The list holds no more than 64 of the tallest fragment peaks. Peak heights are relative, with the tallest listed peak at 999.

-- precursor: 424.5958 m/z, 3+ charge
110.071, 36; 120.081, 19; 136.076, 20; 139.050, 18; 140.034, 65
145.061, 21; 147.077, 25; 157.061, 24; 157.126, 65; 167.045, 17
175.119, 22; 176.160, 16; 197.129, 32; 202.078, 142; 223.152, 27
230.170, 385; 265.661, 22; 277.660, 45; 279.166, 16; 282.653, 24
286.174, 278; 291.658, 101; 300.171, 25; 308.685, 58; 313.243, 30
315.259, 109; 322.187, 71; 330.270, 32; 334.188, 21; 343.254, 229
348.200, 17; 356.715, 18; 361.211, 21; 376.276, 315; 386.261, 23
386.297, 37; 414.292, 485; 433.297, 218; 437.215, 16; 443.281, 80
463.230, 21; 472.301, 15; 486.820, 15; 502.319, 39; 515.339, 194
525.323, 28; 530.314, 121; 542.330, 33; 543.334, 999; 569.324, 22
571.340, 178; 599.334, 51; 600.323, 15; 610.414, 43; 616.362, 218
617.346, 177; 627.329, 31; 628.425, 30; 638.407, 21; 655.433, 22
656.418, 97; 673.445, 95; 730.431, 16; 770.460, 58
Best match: (tmt)-IAELNS(-h2o)GK(tmt) (probable, 90%)
Calculated monoisotopic mass: 1270.7651 Da
Precursor error: +0.4 ppm
Cleavages seen: 7 of 7
From protein: Nucleotide sugar dehydrogenase (EU348_16750, A0A411DQT2)
Precursor neutral mass: 1270.766 Da
Order not shown by the fragments: none
Peak assignments:
y1 +K(tmt): 376.276
y2 +G: 433.297
y3 +S(-h2o): 502.319
y4 +N: 616.362
y4++: 308.685
b1 +(tmt)-I: 343.254
b2 +A: 414.292
b3 +E: 543.334
b4 +L: 656.418
b5 +N: 770.460
y4-NH3: 599.334
y4-NH3++: 300.171
y5-NH3++: 356.715
b3-H2O: 525.323
b4-H2O: 638.407
a1: 315.259
a2: 386.297
a3: 515.339
a4: 628.425
tag ion: 230.170

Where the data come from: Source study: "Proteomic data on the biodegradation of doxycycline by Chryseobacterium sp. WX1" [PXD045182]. Taxon: Chryseobacterium sp. P567. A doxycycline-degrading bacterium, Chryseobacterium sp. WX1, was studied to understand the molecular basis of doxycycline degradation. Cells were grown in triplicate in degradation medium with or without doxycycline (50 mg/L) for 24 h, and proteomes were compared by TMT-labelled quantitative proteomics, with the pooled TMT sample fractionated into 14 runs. Recorded for this sample: strain: WX1; material: cells; time: 24 h; medium: doxycycline degradation medium. Digestion of the proteins employed trypsin. Spectra were acquired by HCD fragmentation; the instrument was Orbitrap Exploris 480.